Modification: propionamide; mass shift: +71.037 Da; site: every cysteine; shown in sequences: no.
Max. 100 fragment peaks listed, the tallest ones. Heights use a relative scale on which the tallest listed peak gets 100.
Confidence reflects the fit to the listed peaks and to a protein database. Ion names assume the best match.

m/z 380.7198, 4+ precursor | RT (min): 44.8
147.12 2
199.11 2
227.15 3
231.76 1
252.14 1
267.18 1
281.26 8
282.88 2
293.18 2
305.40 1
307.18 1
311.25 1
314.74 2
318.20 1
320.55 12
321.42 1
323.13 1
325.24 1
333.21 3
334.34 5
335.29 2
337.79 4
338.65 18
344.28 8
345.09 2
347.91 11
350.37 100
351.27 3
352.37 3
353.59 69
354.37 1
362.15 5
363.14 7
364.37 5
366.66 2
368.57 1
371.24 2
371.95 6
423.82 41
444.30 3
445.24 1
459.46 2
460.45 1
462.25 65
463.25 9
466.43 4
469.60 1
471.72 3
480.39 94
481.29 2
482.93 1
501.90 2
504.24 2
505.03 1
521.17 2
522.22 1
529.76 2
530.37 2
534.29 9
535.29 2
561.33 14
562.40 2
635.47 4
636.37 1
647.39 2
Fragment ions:
333.21  y3
462.25  y4
561.33  y5
281.26  y5++
337.79  y6++
635.47  b5
423.82  b7++
480.39  b8++
320.55  b8+++
529.76  b9++
353.59  b9+++
444.30  y4-H2O
445.24  y4-H2O isotope
463.25  y4 isotope
562.40  y5 isotope
636.37  b5 isotope
Rank 1: RHDLIPNLVESVK [0.99]
Modified residues: none
Calculated mass: 1518.8518 Da
Precursor error: -1.1 ppm
Share of listed intensity explained: 58%
Bonds covered: 5 of 12
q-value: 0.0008

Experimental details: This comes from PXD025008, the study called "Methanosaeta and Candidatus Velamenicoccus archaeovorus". Conditions of this sample: run type: fraction series; organism: Methanosaeta and Candidatus Velamenicoccus archaeovorus (enrichment culture); material: cells; medium: methanogenic medium with limonene as carbon source; fraction: gel slice 10. The proteins underwent trypsin digestion. Instrument and fragmentation method: LTQ Orbitrap Velos, CID. Fragment m/z values are accurate only to about 0.5.